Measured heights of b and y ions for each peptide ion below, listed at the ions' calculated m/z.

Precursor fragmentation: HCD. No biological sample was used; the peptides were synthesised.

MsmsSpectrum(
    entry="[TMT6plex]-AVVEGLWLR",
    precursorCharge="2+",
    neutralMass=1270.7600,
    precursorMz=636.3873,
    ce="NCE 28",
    m_z=np.array([175.119,288.203,301.207,400.276,474.282,499.344,628.387,644.388,685.408,798.492,872.499,971.567,984.572,1097.656]),
    i=np.array([100,5,50,47,5,17,70,71,19,52,27,22,29,22]),
    ann=["y1","y2","b1","b2","y3","b3","b4","y5","b5","b6","y7","y8","b7","b8"]
)

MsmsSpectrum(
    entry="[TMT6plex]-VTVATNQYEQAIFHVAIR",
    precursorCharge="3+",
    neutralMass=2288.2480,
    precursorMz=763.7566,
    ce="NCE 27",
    m_z=np.array([175.119,298.187,329.239,359.240,371.722,428.264,458.309,527.811,529.355,592.333,595.367,600.392,673.864,701.440,737.894,742.436,815.482,855.520,916.481,926.557,943.541,966.015,1001.533,1054.616,1058.075,1106.604,1183.658,1235.647,1346.722]),
    i=np.array([30,11,6,34,14,9,20,17,22,16,41,39,32,39,10,100,29,54,19,42,50,20,10,39,8,13,25,17,10]),
    ann=["y1","y5++","b1","y3","y6++","y7++","y4","y9++","b3","y10++","y5","b4","y11++","b5","y12++","y6","b6","y7","b14++","y8","b7","b15++","b16++","y9","b17++","b8","y10","b9","y11"]
)

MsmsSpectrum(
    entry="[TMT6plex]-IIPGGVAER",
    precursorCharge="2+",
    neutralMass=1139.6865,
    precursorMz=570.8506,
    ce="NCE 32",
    m_z=np.array([175.119,304.162,343.185,343.254,375.199,456.338,474.267,531.289,588.310,610.413,667.434,685.363,766.502,798.447,837.540,966.582]),
    i=np.array([59,2,3,75,2,81,1,2,5,2,23,100,23,51,15,24]),
    ann=["y1","y2","y7++","b1","y3","b2","y4","y5","y6","b4","b5","y7","b6","y8","b7","b8"]
)

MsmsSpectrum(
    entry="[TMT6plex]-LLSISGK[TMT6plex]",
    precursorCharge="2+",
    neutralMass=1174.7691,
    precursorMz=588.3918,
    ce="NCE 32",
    m_z=np.array([343.254,376.276,433.297,456.338,520.329,543.370,633.413,656.454,720.445,743.486,800.508,833.529]),
    i=np.array([68,18,36,5,7,33,56,4,8,15,9,100]),
    ann=["b1","y1","y2","b2","y3","b3","y4","b4","y5","b5","b6","y6"]
)

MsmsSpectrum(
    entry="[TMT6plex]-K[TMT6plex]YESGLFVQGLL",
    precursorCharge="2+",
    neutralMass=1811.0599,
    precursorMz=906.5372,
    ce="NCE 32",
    m_z=np.array([132.102,245.186,430.266,529.334,568.839,587.428,642.374,691.908,750.491,755.937,784.448,840.990,879.534,966.566,1023.588,1136.672,1283.740,1382.808]),
    i=np.array([3,4,5,1,41,5,100,63,2,54,65,12,3,1,3,7,11,8]),
    ann=["y1","y2","y4","y5","b6++","b1","b7++","b8++","b2","b9++","b10++","b11++","b3","b4","b5","b6","b7","b8"]
)